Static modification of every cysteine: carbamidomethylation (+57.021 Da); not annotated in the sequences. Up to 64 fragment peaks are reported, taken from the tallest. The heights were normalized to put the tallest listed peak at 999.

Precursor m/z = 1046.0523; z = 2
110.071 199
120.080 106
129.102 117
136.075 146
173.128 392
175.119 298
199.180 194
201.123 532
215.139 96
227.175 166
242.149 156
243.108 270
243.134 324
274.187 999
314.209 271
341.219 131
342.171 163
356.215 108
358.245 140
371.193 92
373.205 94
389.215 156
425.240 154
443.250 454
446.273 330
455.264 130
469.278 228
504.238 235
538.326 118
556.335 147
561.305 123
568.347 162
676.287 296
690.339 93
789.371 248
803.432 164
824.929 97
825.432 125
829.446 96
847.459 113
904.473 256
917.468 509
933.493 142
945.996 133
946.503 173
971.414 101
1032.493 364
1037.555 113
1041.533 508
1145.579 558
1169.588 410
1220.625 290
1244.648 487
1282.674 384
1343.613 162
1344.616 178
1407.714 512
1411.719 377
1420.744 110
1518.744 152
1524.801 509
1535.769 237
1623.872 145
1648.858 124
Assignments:
175.119	y1 +R
274.187	y2 +V
389.215	y3 +D
504.238	y4 +D
676.287	y6 +GD
789.371	y7 +L
917.468	y8 +K
1032.493	y9 +D
1145.579	y10 +L
1244.648	y11 +V
1407.714	y12 +Y
1535.769	y13 +Q
1648.858	y14 +L
824.929	y14²⁺
945.996	y16²⁺ +LE
201.123	b2 +TV
314.209	b3 +L
443.250	b4 +E
556.335	b5 +L
847.459	b7 +QY
1518.744	y13-NH3
425.240	b4-H2O
538.326	b5-H2O
829.446	b7-H2O
173.128	a2
215.139	int. LE-CO
242.149	int. LQ
243.134	int. LE
356.215	int. LEL
371.193	int. ELQ
136.075	imm(Y)
825.432	y14²⁺ isotope
946.503	y16²⁺ isotope
Candidate: TVLELQYVLDKLGDDDVR
Estimated probability: 99%
Mods: none
Theoretical neutral mass: 2090.0895 Da
Backbone bonds with an ion: 15 of 17
Protein: Caprin-1 (Caprin1, Q60865)
Residues: 146-163

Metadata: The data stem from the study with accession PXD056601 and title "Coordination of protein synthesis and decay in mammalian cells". In terms of species, the sample is from Mus musculus. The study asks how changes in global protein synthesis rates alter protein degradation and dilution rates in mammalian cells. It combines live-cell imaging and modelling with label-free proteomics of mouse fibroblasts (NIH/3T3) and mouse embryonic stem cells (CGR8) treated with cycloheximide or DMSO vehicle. Proteins were digested with trypsin. These are HCD spectra acquired on Orbitrap Exploris 480.